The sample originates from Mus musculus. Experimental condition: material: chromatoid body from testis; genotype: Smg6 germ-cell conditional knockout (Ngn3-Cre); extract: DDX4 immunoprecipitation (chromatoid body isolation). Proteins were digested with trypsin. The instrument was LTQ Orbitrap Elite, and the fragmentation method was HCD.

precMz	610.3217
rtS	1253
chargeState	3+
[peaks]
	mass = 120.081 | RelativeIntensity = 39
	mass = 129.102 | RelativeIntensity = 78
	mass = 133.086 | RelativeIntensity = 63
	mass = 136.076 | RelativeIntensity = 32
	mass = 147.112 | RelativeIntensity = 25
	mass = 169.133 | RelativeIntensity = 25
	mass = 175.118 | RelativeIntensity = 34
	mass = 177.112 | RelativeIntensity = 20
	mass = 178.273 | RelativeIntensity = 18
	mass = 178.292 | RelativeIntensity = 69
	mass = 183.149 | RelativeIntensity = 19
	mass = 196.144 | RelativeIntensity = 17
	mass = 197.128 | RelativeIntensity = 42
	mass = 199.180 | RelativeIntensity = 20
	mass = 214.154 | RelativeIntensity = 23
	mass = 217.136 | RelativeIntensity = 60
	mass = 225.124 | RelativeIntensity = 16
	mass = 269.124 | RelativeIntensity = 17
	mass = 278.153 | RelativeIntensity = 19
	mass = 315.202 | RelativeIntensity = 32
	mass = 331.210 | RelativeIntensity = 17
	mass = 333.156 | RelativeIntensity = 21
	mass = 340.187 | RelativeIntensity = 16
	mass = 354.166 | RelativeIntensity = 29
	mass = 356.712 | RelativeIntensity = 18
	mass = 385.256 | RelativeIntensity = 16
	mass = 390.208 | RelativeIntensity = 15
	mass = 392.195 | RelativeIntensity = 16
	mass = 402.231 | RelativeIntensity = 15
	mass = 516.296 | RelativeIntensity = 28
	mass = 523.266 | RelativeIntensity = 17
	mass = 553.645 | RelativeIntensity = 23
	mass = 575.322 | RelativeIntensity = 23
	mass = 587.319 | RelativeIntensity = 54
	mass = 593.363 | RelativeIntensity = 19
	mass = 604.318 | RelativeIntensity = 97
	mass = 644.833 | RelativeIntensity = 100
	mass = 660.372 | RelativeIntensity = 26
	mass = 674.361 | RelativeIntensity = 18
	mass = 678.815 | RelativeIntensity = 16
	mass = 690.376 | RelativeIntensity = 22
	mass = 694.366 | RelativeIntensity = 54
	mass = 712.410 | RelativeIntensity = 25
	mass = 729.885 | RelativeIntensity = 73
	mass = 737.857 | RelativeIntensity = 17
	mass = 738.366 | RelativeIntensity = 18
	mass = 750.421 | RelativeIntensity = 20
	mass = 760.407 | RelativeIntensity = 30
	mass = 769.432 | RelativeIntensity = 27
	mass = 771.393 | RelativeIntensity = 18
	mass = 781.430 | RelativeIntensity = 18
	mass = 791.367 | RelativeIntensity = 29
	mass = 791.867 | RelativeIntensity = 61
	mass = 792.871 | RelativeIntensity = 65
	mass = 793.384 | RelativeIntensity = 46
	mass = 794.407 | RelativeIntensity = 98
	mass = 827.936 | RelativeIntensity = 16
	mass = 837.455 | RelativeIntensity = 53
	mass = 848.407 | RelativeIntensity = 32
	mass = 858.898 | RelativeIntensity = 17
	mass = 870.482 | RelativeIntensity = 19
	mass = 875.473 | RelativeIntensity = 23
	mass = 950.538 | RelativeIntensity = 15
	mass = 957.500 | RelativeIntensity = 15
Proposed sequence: QLEAVDSGLAALRDTNR
Probability: 0.90
Modified residues: none
Precursor error: -0.3 ppm
Matched intensity: 29%
Bond coverage: 7 of 16
Taxon: Mus musculus
Observed mass: 1827.943 Da
Order not shown by the fragments: Q1-L2, S7-D14, T15-N16
Fragment matches: 175.118: y1; 390.208: y3; 587.319: y11 2+; 644.833: y12 2+; 694.366: y13 2+; 729.885: y14 2+; 794.407: y15 2+; 225.124: b2-NH3; 354.166: b3-NH3; 214.154: a2; 604.318: parent-H2O 3+